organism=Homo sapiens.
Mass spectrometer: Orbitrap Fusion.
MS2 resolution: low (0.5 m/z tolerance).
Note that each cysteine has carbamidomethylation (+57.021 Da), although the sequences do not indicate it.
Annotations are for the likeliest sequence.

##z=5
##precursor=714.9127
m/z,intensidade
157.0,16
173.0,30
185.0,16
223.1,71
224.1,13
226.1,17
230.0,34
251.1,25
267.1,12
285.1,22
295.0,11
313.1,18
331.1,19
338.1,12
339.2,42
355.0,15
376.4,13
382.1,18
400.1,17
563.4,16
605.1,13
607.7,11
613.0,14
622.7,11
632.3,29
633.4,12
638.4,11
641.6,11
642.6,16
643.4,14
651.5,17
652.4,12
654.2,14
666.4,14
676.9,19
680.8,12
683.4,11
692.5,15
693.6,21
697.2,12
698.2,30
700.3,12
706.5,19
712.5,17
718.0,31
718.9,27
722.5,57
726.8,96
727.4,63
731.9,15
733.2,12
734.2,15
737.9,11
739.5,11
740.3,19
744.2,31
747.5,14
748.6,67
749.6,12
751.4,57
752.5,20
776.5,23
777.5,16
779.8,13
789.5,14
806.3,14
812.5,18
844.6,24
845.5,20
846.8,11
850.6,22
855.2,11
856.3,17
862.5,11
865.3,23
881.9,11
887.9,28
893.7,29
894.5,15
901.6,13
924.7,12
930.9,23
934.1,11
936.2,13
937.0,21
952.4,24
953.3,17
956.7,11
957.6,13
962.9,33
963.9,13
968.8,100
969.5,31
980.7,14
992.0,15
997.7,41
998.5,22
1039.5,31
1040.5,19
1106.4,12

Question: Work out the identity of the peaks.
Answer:
mz,ion
339.2,y3 +PSK[+8.0142]
751.4,y7
952.4,y9 +SN
1039.5,y10 +S
901.6,y17^2
937.0,y18^2 +A
980.7,y19^2 +S
968.8,y27^3
997.7,y28^3 +S
173.0,b2 +DG
230.0,b3 +G
331.1,b4 +T
313.1,b4-H2O
400.1,b5-H2O
654.2,y6 or y19^3
737.9,b14^2 or y21^3
865.3,y8 or a9
752.5,y7 isotope
953.3,y9 isotope
1040.5,y10 isotope

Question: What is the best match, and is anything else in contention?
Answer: DGGTSYSPQENSHNHSALHSSNSHSSNPSNNPSK[+8.0142]
Estimated confidence: 99%

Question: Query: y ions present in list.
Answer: y3, y7, y9, y10, y17, y18, y19, y27 and y28.

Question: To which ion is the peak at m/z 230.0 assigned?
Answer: The ion at m/z 230.0 is b3, corresponding to the first 3 residues (DGG), charge 1+.

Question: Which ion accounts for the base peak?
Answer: m/z 968.8: y27^3, the last 27 residues (PQENSHNHSALHSSNSHSSNPSNNPSK), charge 3+.

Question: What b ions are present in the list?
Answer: b2, b3 and b4.